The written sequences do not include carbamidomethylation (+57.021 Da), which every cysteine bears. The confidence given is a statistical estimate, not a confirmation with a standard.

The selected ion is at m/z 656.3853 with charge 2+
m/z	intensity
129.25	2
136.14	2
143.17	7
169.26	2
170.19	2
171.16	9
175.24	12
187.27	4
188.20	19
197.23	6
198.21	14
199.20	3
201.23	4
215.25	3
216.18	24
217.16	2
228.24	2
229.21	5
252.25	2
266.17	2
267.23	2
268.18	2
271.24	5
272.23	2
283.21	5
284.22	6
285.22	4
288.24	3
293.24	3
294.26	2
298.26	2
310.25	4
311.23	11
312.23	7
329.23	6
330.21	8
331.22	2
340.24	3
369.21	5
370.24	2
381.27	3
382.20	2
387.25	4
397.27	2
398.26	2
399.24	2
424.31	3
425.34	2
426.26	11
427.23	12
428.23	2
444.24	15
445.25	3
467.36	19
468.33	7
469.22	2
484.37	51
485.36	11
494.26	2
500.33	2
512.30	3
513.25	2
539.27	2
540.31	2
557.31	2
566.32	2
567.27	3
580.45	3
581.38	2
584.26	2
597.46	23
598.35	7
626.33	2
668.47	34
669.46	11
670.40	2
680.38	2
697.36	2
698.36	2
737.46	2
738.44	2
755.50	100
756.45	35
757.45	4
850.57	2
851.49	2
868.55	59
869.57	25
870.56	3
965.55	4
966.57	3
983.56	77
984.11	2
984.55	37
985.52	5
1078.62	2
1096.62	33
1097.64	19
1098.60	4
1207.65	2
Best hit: NTLDLSAIPVLR
Reliability: 99%
Modifications: none
Mass error: +0.2 ppm
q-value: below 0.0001
Protein: 3-deoxy-D-arabinoheptulosonate-7-phosphate synthase (Tery_0171, Q11A11)
Residues: 257-268
Neutral mass: 1310.756 Da
Residues whose order the peaks leave open: N1-T2
Marked peaks: 755.50 y_7, 983.56 y_9, 868.55 y_8, 484.37 y_4, 756.45 y_7+i, 668.47 y_6, 1096.62 y_10, 869.57 y_8+i, 216.18 b_2, 597.46 y_5, 1097.64 y_10+i, 467.36 y_4-NH3, 188.20 a_2, 444.24 b_4, 198.21 b_2-H2O, 175.24 y_1, 427.23 b_4-NH3, 426.26 b_4-H2O, 669.46 y_6+i, 485.36 y_4+i, 311.23 b_3-H2O, 598.35 y_5+i, 468.33 y_4-NH3+i, 329.23 b_3, 271.24 y_2-NH3, 387.25 y_3, 965.55 y_9-H2O, 288.24 y_2, 445.25 b_4+i, 580.45 y_5-NH3, 850.57 y_8-H2O, 539.27 b_5-H2O, 737.46 y_7-H2O, 428.23 b_4-NH3+i

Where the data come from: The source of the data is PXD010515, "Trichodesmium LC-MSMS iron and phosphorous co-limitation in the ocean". Taxon: Trichodesmium erythraeum IMS101. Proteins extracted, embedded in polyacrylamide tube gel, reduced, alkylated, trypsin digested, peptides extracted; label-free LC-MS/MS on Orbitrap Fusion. Conditions of this sample: strain: IMS101. The sample was digested using trypsin. The mass spectrometer used for acquisition was Orbitrap Fusion. Expect fragment mass errors of up to 0.5 m/z.